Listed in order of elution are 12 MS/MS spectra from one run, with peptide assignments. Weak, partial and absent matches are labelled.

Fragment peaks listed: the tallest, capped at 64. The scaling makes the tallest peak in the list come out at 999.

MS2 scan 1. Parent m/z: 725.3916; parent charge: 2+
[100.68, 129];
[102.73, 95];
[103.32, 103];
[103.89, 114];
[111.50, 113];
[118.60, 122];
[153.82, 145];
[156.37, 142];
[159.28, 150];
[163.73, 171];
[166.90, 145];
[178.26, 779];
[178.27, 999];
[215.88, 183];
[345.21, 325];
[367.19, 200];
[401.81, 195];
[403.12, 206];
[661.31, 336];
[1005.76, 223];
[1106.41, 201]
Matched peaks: no assignments
Ranked matches: no peptide assigned

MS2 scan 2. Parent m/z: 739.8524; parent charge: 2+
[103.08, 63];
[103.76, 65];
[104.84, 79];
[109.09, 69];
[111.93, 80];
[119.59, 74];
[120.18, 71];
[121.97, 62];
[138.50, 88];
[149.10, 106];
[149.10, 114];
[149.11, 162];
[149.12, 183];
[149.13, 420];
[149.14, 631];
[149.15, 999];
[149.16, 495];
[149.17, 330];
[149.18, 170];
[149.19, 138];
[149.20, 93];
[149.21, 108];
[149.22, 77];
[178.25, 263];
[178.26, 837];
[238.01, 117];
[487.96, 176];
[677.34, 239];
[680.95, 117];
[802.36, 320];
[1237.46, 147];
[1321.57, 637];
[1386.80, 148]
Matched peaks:
- 677.34: b4
- 802.36: y9
Ranked matches: {"(tmtpro)-GEGEPC(cam)GGGAAGR": 0.60}

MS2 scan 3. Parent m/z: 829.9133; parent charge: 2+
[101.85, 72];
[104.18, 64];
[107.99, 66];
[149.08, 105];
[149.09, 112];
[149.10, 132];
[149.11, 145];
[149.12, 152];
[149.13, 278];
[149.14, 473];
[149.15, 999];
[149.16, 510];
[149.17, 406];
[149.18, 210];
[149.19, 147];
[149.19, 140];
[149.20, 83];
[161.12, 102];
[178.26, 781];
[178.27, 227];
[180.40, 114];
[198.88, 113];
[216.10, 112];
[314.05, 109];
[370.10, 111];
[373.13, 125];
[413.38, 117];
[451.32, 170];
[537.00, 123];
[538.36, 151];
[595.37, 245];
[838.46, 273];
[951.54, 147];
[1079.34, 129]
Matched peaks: no assignments
Ranked matches: unidentified

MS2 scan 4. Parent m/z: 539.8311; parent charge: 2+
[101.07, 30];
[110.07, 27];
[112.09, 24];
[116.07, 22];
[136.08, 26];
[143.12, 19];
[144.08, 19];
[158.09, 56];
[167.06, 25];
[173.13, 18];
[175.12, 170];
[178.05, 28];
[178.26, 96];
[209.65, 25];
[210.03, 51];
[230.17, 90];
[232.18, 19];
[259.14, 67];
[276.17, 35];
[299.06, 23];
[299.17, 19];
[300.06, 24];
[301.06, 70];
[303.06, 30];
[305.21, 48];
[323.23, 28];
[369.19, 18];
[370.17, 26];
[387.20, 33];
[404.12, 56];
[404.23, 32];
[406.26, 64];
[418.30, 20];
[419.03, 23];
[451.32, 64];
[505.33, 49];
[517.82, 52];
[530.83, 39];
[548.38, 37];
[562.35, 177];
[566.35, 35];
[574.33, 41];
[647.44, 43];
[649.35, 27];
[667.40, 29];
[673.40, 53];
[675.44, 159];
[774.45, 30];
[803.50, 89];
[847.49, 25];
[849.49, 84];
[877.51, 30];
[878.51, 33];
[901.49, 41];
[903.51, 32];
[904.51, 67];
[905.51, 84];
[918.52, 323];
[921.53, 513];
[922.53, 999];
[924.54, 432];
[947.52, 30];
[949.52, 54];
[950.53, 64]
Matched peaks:
- 101.07: Imm-Q
- 112.09: Imm-R-NH3
- 158.09: y1-NH3
- 175.12: y1
- 259.14: y2-NH3
- 276.17: y2
- 299.17: internal GLQ
- 305.21: intact tag
- 387.20: y3-NH3
- 404.23: y3
- 406.26: b1
- 505.33: b2
- 530.83: prec-H2O++
- 562.35: b3
- 574.33: y5
- 647.44: a4
- 673.40: y6
- 675.44: b4
- 803.50: b5
Ranked matches: {"(tmtpro)-TVGLQTR": 0.70, "(tmtpro)-LSGLQTR": 0.10}
More than one sequence is compatible with the scan.

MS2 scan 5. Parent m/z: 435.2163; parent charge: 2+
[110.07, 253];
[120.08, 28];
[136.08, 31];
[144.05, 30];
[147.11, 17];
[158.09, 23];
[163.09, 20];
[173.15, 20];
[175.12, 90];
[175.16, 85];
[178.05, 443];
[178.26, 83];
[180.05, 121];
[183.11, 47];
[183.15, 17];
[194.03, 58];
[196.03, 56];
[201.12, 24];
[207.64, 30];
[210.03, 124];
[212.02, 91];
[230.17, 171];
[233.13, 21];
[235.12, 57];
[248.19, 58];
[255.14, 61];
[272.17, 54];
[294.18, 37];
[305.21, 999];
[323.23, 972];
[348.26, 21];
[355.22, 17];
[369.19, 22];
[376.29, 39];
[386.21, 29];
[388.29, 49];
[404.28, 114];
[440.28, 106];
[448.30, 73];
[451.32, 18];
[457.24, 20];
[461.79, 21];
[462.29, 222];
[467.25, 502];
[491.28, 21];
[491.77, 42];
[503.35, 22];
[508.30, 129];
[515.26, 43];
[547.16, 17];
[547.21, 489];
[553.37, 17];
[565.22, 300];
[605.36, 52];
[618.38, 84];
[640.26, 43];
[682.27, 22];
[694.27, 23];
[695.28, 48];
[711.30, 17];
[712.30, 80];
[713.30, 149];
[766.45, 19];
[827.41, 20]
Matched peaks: no assignments
Ranked matches: no reliable match

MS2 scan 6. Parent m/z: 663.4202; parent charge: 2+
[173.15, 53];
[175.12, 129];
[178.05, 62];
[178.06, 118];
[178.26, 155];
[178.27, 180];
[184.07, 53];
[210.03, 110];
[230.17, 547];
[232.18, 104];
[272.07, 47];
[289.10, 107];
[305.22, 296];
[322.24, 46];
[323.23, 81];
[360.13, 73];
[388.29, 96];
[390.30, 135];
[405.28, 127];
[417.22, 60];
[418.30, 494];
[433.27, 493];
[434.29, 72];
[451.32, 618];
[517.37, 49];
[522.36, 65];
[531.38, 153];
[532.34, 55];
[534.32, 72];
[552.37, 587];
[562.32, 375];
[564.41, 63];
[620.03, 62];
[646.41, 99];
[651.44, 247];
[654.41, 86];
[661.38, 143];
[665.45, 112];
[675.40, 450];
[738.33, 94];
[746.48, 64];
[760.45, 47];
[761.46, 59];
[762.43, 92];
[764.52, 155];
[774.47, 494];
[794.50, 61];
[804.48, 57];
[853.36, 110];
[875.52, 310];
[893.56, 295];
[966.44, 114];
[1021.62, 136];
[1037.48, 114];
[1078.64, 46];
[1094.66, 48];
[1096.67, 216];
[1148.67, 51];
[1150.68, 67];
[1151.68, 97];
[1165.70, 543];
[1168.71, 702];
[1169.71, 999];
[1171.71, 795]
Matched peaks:
- 305.22: intact tag
- 405.28: a2
- 433.27: b2
- 434.29: y1-NH3
- 451.32: y1
- 534.32: a3
- 562.32: b3
- 564.41: y2
- 651.44: y3
- 654.41: prec-H2O++
- 675.40: b4
- 762.43: b5
- 764.52: y4
- 875.52: b6
- 893.56: y5
Ranked matches: {"(tmtpro)-AGELSLK(tmtpro)": 0.65}

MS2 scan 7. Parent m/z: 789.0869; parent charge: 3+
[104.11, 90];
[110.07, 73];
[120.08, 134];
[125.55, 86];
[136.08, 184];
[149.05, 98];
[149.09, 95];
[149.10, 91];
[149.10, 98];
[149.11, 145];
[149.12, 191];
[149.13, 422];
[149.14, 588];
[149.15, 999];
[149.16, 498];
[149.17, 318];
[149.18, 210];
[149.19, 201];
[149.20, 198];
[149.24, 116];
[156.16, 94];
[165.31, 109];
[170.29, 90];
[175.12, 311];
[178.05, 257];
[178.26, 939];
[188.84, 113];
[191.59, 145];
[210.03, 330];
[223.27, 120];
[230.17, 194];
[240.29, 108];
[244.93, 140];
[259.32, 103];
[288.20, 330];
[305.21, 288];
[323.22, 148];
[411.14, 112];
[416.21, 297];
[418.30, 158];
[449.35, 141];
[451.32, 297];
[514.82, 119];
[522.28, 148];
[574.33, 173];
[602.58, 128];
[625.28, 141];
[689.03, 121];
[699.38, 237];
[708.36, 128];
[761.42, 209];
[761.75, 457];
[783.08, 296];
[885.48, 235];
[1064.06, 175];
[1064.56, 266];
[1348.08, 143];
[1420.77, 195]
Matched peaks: no assignments
Ranked matches: unassigned

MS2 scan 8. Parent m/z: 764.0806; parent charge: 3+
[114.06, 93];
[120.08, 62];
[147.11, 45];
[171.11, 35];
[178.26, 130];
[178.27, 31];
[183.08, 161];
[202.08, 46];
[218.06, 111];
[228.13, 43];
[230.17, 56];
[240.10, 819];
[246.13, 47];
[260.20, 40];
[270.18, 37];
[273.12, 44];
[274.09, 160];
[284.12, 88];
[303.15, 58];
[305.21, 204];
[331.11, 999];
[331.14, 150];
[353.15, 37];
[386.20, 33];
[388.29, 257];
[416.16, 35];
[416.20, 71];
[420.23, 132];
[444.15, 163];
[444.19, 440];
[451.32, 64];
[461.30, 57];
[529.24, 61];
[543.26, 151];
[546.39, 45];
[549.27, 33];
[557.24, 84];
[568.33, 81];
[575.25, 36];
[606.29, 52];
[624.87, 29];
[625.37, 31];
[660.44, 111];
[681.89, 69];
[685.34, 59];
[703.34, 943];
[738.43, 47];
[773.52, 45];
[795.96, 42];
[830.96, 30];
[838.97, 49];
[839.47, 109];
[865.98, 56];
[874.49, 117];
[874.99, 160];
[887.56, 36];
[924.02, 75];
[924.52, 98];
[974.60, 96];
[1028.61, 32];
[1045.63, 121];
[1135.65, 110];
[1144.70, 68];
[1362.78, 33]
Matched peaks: no assignments
Ranked matches: none found

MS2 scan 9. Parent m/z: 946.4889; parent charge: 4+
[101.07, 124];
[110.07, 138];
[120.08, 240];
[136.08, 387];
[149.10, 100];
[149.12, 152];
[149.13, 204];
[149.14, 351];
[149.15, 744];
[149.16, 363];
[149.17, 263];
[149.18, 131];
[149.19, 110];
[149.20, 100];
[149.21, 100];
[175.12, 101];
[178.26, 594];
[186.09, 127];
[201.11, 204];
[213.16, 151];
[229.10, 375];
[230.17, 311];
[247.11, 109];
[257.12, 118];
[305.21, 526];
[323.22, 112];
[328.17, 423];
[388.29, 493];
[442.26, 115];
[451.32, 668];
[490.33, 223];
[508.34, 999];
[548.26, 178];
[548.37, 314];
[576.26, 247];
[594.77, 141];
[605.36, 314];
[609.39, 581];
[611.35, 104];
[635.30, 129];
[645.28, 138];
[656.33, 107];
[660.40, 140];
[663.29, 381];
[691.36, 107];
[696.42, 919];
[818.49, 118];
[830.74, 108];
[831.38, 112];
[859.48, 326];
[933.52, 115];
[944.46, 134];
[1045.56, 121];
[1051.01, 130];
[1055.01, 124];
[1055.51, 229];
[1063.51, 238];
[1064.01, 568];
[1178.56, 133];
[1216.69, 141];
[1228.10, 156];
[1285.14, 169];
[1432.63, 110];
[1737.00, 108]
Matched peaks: no assignments
Ranked matches: no reliable match

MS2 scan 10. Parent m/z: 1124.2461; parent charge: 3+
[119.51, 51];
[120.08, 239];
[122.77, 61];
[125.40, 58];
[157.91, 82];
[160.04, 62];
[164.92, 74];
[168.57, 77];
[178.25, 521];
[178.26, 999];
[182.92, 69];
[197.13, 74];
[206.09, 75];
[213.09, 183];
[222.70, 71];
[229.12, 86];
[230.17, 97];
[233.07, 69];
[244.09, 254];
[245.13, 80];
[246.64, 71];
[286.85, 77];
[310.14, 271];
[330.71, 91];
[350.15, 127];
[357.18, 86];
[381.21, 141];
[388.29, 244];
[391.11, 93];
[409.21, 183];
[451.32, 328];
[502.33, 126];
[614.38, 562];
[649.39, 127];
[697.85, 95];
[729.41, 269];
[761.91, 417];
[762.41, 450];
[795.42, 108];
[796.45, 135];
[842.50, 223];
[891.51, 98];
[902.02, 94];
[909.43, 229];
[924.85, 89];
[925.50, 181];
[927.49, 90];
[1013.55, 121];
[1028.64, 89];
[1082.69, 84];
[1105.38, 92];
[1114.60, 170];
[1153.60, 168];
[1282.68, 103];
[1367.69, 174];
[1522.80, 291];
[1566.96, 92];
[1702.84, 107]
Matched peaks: no assignments
Ranked matches: no confident match

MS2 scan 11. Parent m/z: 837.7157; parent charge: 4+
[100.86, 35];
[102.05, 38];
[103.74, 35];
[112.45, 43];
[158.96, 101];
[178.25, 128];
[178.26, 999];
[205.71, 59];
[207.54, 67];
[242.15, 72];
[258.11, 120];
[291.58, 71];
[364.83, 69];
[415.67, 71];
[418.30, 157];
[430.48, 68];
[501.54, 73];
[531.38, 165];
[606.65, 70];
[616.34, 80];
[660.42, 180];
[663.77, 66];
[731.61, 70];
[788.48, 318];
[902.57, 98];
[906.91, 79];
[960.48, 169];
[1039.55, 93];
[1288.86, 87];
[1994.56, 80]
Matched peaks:
- 102.05: Imm-E
- 418.30: b1
- 531.38: b2
- 616.34: y5
- 660.42: b3
- 788.48: b4
- 960.48: y8
Ranked matches: {"(tmtpro)-LLEQLQEIGQEK(tmtpro)EQLTQDLQEAR": 0.90}
Formula: C132[13C]14H245N35[15N]4O49

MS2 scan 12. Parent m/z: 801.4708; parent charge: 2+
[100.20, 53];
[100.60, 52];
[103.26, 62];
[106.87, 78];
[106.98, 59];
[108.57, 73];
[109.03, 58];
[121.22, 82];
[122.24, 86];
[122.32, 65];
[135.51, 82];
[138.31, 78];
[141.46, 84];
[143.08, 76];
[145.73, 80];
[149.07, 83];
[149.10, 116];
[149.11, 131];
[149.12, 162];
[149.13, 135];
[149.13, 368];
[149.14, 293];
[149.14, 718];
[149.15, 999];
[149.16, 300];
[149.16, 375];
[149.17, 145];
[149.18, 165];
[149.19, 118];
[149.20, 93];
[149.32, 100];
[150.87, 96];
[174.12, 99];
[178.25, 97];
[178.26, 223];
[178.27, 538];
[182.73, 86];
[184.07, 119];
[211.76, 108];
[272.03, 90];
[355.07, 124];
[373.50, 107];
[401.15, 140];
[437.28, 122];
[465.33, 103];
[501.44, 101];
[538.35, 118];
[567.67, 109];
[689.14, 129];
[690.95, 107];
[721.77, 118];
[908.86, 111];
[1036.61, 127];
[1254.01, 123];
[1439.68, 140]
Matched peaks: no assignments
Ranked matches: no peptide assigned

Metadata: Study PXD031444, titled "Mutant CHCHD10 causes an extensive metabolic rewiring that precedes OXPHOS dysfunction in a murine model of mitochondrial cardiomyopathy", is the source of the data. Sampled organism(s): Mus musculus. Experimental condition: material: heart. The proteins were cleaved with trypsin. Fragment spectra were generated by HCD and measured on Orbitrap Fusion Lumos.